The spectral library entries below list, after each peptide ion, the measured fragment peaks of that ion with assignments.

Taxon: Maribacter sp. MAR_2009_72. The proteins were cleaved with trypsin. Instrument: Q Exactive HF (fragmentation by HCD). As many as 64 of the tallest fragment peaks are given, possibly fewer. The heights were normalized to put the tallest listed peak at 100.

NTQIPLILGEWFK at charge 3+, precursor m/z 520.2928
m/z:110.072; intensity:9
m/z:120.081; intensity:40; assignment:Imm-F
m/z:129.065; intensity:8
m/z:129.103; intensity:32; assignment:y1-H2O
m/z:130.065; intensity:12
m/z:130.086; intensity:10; assignment:y1-NH3
m/z:136.076; intensity:28
m/z:143.118; intensity:7; assignment:int(LG-CO)
m/z:147.113; intensity:21; assignment:y1
m/z:159.092; intensity:26; assignment:Imm-W
m/z:171.113; intensity:10; assignment:int(LG)
m/z:175.119; intensity:15
m/z:183.149; intensity:11; assignment:int(IP-CO)
m/z:187.144; intensity:11
m/z:191.082; intensity:6
m/z:199.144; intensity:9
m/z:199.180; intensity:11
m/z:201.123; intensity:15
m/z:211.108; intensity:17
m/z:211.144; intensity:9; assignment:int(IP)
m/z:215.139; intensity:7
m/z:216.098; intensity:8; assignment:b2
m/z:228.135; intensity:7
m/z:234.145; intensity:7
m/z:242.152; intensity:7; assignment:int(QI)
m/z:290.114; intensity:17
m/z:294.182; intensity:28; assignment:y2
m/z:296.197; intensity:14
m/z:304.087; intensity:7
m/z:322.154; intensity:8
m/z:324.192; intensity:17
m/z:326.145; intensity:10; assignment:b3-H2O
m/z:344.157; intensity:34; assignment:b3
m/z:347.229; intensity:9
m/z:350.149; intensity:23
m/z:373.150; intensity:18; assignment:int(GEW)
m/z:381.212; intensity:20
m/z:407.171; intensity:24
m/z:412.219; intensity:7
m/z:429.244; intensity:7; assignment:a4
m/z:438.233; intensity:11; assignment:y7-NH3 2+
m/z:439.232; intensity:12; assignment:b4-H2O
m/z:457.240; intensity:49; assignment:b4
m/z:468.240; intensity:8
m/z:480.263; intensity:18; assignment:y3
m/z:488.319; intensity:30
m/z:530.338; intensity:8
m/z:554.292; intensity:17; assignment:b5
m/z:561.363; intensity:16
m/z:581.327; intensity:9
m/z:599.338; intensity:9
m/z:609.307; intensity:8; assignment:y4
m/z:633.304; intensity:8
m/z:649.367; intensity:12; assignment:b6-H2O
m/z:650.352; intensity:7; assignment:b6-NH3
m/z:658.425; intensity:25
m/z:660.427; intensity:10
m/z:666.323; intensity:76; assignment:y5
m/z:696.361; intensity:7
m/z:715.446; intensity:100
m/z:747.458; intensity:8
m/z:779.407; intensity:54; assignment:y6
m/z:848.512; intensity:7
m/z:892.489; intensity:17; assignment:y7
Confidence: 0.99

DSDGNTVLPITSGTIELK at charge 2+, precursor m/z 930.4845
m/z:129.103; intensity:5; assignment:y1-H2O
m/z:136.076; intensity:7
m/z:147.112; intensity:3; assignment:y1
m/z:175.119; intensity:4
m/z:200.139; intensity:4
m/z:201.123; intensity:5; assignment:int(TV)
m/z:216.098; intensity:5; assignment:int(NT)
m/z:228.134; intensity:6
m/z:229.091; intensity:3
m/z:229.117; intensity:3
m/z:260.197; intensity:4; assignment:y2
m/z:287.096; intensity:3; assignment:int(DGN)
m/z:297.156; intensity:5
m/z:303.176; intensity:3
m/z:354.174; intensity:3
m/z:389.237; intensity:3; assignment:y3
m/z:391.201; intensity:5
m/z:469.200; intensity:3
m/z:489.157; intensity:4; assignment:b5
m/z:502.319; intensity:3; assignment:y4
m/z:554.181; intensity:3
m/z:555.162; intensity:3
m/z:572.193; intensity:9; assignment:b6-H2O
m/z:573.186; intensity:5; assignment:b6-NH3
m/z:590.204; intensity:8; assignment:b6
m/z:613.288; intensity:3
m/z:626.236; intensity:4
m/z:632.353; intensity:3
m/z:643.265; intensity:4
m/z:644.252; intensity:5
m/z:652.372; intensity:5
m/z:653.250; intensity:4
m/z:654.232; intensity:7
m/z:660.398; intensity:4; assignment:y6
m/z:665.334; intensity:5
m/z:666.327; intensity:5
m/z:671.262; intensity:11; assignment:b7-H2O
m/z:672.249; intensity:10; assignment:b7-NH3
m/z:689.268; intensity:5; assignment:b7
m/z:739.321; intensity:3
m/z:747.430; intensity:7; assignment:y7
m/z:767.318; intensity:4
m/z:779.401; intensity:3
m/z:781.398; intensity:3
m/z:784.345; intensity:5; assignment:b8-H2O
m/z:785.330; intensity:8; assignment:b8-NH3
m/z:799.424; intensity:6
m/z:802.351; intensity:3; assignment:b8
m/z:823.476; intensity:4
m/z:848.474; intensity:11; assignment:y8
m/z:849.467; intensity:3
m/z:894.483; intensity:3
m/z:912.502; intensity:7
m/z:913.439; intensity:3
m/z:1040.610; intensity:5; assignment:y10-H2O
m/z:1058.610; intensity:100; assignment:y10
m/z:1093.551; intensity:3
m/z:1171.694; intensity:50; assignment:y11
m/z:1174.636; intensity:5
m/z:1270.761; intensity:12; assignment:y12
m/z:1335.658; intensity:3
m/z:1369.677; intensity:11
m/z:1371.801; intensity:7; assignment:y13
m/z:1372.774; intensity:3
Confidence: 0.99

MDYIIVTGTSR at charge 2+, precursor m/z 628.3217
m/z:102.055; intensity:7
m/z:104.053; intensity:17; assignment:Imm-M
m/z:110.072; intensity:35
m/z:120.081; intensity:45
m/z:129.102; intensity:35
m/z:130.086; intensity:4
m/z:136.076; intensity:88; assignment:Imm-Y
m/z:147.113; intensity:7
m/z:171.113; intensity:4
m/z:173.129; intensity:5; assignment:int(VT-CO)
m/z:175.119; intensity:16; assignment:y1
m/z:176.107; intensity:6
m/z:183.113; intensity:5; assignment:int(VT-H2O)
m/z:199.181; intensity:4
m/z:200.139; intensity:6
m/z:201.069; intensity:4
m/z:201.123; intensity:5; assignment:int(VT)
m/z:219.080; intensity:8; assignment:a2
m/z:221.128; intensity:5
m/z:226.155; intensity:10
m/z:242.150; intensity:5
m/z:247.075; intensity:47; assignment:b2
m/z:249.160; intensity:19; assignment:int(YI-CO)
m/z:254.150; intensity:4
m/z:257.140; intensity:8
m/z:272.161; intensity:5
m/z:277.154; intensity:9; assignment:int(YI)
m/z:279.098; intensity:4; assignment:int(DY)
m/z:283.144; intensity:24
m/z:285.133; intensity:11
m/z:311.139; intensity:7
m/z:313.188; intensity:5
m/z:382.144; intensity:5; assignment:a3
m/z:392.181; intensity:9; assignment:int(DYI)
m/z:396.224; intensity:4
m/z:410.138; intensity:65; assignment:b3
m/z:420.220; intensity:20; assignment:y4
m/z:438.270; intensity:5
m/z:456.289; intensity:5
m/z:477.220; intensity:5
m/z:479.264; intensity:8
m/z:480.257; intensity:7
m/z:495.228; intensity:13; assignment:a4
m/z:497.271; intensity:8
m/z:521.265; intensity:38; assignment:y5
m/z:523.220; intensity:14; assignment:b4
m/z:592.346; intensity:7
m/z:602.299; intensity:5
m/z:610.364; intensity:7
m/z:620.336; intensity:71; assignment:y6
m/z:655.322; intensity:4
m/z:666.288; intensity:5
m/z:733.422; intensity:100; assignment:y7
m/z:754.382; intensity:4
m/z:797.323; intensity:6
m/z:846.504; intensity:26; assignment:y8
m/z:871.397; intensity:5
m/z:872.407; intensity:6
m/z:880.398; intensity:11
m/z:944.396; intensity:6
m/z:1000.441; intensity:4
m/z:1001.446; intensity:6
m/z:1009.569; intensity:13; assignment:y9
m/z:1124.592; intensity:6; assignment:y10
Confidence: 0.99

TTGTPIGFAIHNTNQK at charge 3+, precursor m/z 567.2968
m/z:120.081; intensity:12; assignment:Imm-F
m/z:129.102; intensity:22; assignment:y1-H2O
m/z:130.086; intensity:100; assignment:y1-NH3
m/z:131.082; intensity:7; assignment:int(TG-CO)
m/z:136.076; intensity:9
m/z:147.112; intensity:14; assignment:y1
m/z:157.097; intensity:37
m/z:159.076; intensity:25; assignment:int(TG)
m/z:171.113; intensity:8; assignment:int(IG)
m/z:175.107; intensity:88; assignment:a2
m/z:183.149; intensity:74; assignment:int(PI-CO)
m/z:185.092; intensity:27; assignment:b2-H2O
m/z:198.087; intensity:7; assignment:int(NT-H2O)
m/z:203.102; intensity:64; assignment:b2
m/z:211.144; intensity:26; assignment:int(PI)
m/z:216.097; intensity:14; assignment:int(NT)
m/z:238.117; intensity:13; assignment:int(GTP-H2O)
m/z:242.113; intensity:32; assignment:b3-H2O
m/z:246.156; intensity:10
m/z:256.129; intensity:6; assignment:int(GTP)
m/z:258.145; intensity:9; assignment:y2-NH3
m/z:260.124; intensity:11; assignment:b3
m/z:268.166; intensity:18; assignment:int(PIG)
m/z:271.141; intensity:6
m/z:275.170; intensity:6; assignment:y2
m/z:276.134; intensity:9; assignment:int(GFA)
m/z:299.136; intensity:8
m/z:315.167; intensity:7
m/z:341.218; intensity:6
m/z:343.161; intensity:12; assignment:b4-H2O
m/z:361.172; intensity:11; assignment:b4
m/z:371.186; intensity:8; assignment:y6 2+
m/z:387.238; intensity:15
m/z:389.216; intensity:12; assignment:y3
m/z:415.234; intensity:11; assignment:int(PIGF)
m/z:447.243; intensity:15
m/z:458.278; intensity:9
m/z:463.247; intensity:8; assignment:y8 2+
m/z:486.271; intensity:17; assignment:int(PIGFA)
m/z:490.264; intensity:13; assignment:y4
m/z:493.927; intensity:6
m/z:526.274; intensity:6
m/z:565.289; intensity:43; assignment:y10 2+
m/z:587.277; intensity:6; assignment:y5-NH3
m/z:599.351; intensity:7; assignment:int(PIGFAI)
m/z:604.306; intensity:34; assignment:y5
m/z:621.830; intensity:23; assignment:y11 2+
m/z:661.850; intensity:16; assignment:y12-NH3 2+
m/z:670.357; intensity:89; assignment:y12 2+
m/z:723.356; intensity:6; assignment:y6-H2O
m/z:724.340; intensity:13; assignment:y6-NH3
m/z:736.417; intensity:6
m/z:740.388; intensity:16; assignment:y14-H2O 2+
m/z:741.362; intensity:59; assignment:y6
m/z:749.394; intensity:8; assignment:y14 2+
m/z:804.458; intensity:10
m/z:854.444; intensity:32; assignment:y7
m/z:855.437; intensity:9
m/z:925.482; intensity:39; assignment:y8
m/z:1072.550; intensity:14; assignment:y9
m/z:1112.550; intensity:15; assignment:y10-NH3
m/z:1129.575; intensity:61; assignment:y10
m/z:1242.656; intensity:12; assignment:y11
m/z:1339.700; intensity:7; assignment:y12
Confidence: 0.99